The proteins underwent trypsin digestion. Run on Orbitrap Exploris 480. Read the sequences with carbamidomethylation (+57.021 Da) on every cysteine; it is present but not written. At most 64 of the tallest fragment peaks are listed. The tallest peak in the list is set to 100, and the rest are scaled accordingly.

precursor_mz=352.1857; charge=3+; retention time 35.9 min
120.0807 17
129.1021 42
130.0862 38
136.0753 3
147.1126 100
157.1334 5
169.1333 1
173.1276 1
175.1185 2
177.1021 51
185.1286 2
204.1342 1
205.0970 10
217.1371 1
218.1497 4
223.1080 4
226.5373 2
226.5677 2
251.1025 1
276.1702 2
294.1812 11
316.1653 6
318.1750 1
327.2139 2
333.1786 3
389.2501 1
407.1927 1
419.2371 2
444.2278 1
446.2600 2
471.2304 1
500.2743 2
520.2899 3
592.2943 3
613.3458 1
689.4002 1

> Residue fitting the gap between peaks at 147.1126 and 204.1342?
Difference 57.0216, in line with glycine (G) (residue mass 57.0215).

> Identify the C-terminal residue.
Lysine, K.

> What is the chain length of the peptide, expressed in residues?
Residue count: 9.

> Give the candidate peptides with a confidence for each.
ISYVHHNGK (almost certain)

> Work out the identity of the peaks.
y(1)-H2O 129.1021, y(1)-NH3 130.0862, imm(Y) 136.0753, y(1) 147.1126, a(2) 173.1276, y(2) 204.1342, int. SY-CO 223.1080, int. SY 251.1025, y(3) 318.1750, y(8) 2+ 471.2304, y(5) 592.2943

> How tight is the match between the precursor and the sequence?
The calculated m/z equals 352.1858; accordingly, the error equals -0.3 ppm.